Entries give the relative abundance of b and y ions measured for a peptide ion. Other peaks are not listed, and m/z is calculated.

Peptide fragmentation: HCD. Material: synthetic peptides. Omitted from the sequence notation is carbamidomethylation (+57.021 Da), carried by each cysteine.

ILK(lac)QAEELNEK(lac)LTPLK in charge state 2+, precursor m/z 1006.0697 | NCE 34
147.113 40 y1+
227.175 19 b2+
260.197 18 y2+
357.250 100 y3+
427.292 71 b3+
458.297 60 y4+
555.350 8 b4+
571.381 18 y5+
626.387 12 b5+
771.497 28 y6+
900.540 12 y7+
997.556 8 b8+
1014.583 27 y8+
1127.667 22 y9+
1256.710 31 y10+
1385.752 34 y11+
1440.758 9 b11+
1456.789 51 y12+
1584.848 18 y13+

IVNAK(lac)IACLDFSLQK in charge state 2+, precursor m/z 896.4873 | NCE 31
147.113 22 y1+
213.160 75 b2+
275.171 25 y2+
327.203 100 b3+
388.255 21 y3+
398.240 53 b4+
475.287 46 y4+
505.752 1 y8++
597.813 2 y10++
598.356 48 b5+
622.356 55 y5+
711.440 10 b6+
737.383 29 y6+
782.477 3 b7+
850.467 18 y7+
942.508 1 b8+
1170.619 1 b10+
1194.619 1 y10+

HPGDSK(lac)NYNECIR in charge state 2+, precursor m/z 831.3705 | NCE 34
175.119 21 y1+
235.119 100 b2+
288.203 8 y2+
292.140 2 b3+
407.167 4 b4+
1427.622 31 y11+

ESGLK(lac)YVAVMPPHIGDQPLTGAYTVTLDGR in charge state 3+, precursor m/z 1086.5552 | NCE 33
175.119 58 y1+
232.140 30 y2+
274.103 14 b3+
561.299 10 y5+
587.304 11 b5+
750.367 13 b6+
920.472 22 b8+
924.479 15 y8+
957.489 27 y18++
1052.537 15 y10+
1054.542 100 y20++
1120.062 21 y21++
1153.585 18 y11+
1205.115 28 y23++
1247.634 10 b11+
1363.722 35 y13+
1491.780 31 y14+
1492.781 22 y27++
1663.829 26 y16+

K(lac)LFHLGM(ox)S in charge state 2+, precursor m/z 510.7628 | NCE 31
106.050 47 y1+
253.085 34 y2+
299.671 11 b4++
310.107 13 y3+
314.207 43 b2+
356.213 17 b5++
384.724 100 b6++
423.191 28 y4+
458.241 30 b7++
461.276 27 b3+
560.250 26 y5+
598.335 52 b4+
707.318 87 y6+
711.419 22 b5+
768.440 62 b6+
820.402 41 y7+
915.476 11 b7+

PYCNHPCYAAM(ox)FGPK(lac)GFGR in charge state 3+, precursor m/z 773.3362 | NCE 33
175.119 13 y1+
232.140 10 y2+
261.123 12 b2+
367.203 31 y6++
379.209 7 y3+
395.714 16 y7++
436.230 36 y4+
469.248 6 y8++
636.346 14 y5+
733.399 84 y6+
790.421 100 y7+
937.489 84 y8+
1084.524 13 y9+
1155.562 12 y10+
1226.599 8 y11+

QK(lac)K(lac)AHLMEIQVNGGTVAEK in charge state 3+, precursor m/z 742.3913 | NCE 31
147.113 39 y1+
276.155 13 y2+
300.671 2 b4++
329.182 13 b2+
347.193 28 y3+
369.201 12 b5++
388.201 2 y8++
425.743 17 b6++
437.735 2 y9++
446.261 14 y4+
491.263 11 b7++
529.298 3 b3+
555.784 44 b8++
558.306 2 y11++
600.335 2 b4+
604.330 6 y6+
612.326 32 b9++
661.352 34 y7+
676.356 20 b10++
688.348 4 y13++
737.394 9 b5+
775.394 100 y8+
782.911 1 b12++
813.419 4 y15++
850.478 6 b6+
874.463 50 y9+
890.457 1 b15++
948.996 2 y17++
975.509 2 b17++
981.519 3 b7+
1002.521 21 y10+
1110.561 9 b8+
1115.605 10 y11+
1223.645 11 b9+
1244.648 6 y12+
1351.704 1 b10+
1375.689 2 y13+
1488.773 1 y14+
1625.832 1 y15+

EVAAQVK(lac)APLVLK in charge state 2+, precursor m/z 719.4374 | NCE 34
147.113 18 y1+
229.118 42 b2+
260.197 31 y2+
300.155 36 b3+
359.265 18 y3+
371.193 11 b4+
420.781 3 y7++
470.315 4 y8++
472.349 2 y4+
499.251 11 b5+
534.345 1 y9++
569.402 100 y5+
598.320 5 b6+
640.439 63 y6+
646.385 7 b12++
798.436 2 b7+
840.555 78 y7+
869.473 2 b8+
939.624 61 y8+
1067.682 27 y9+
1138.719 19 y10+
1209.757 19 y11+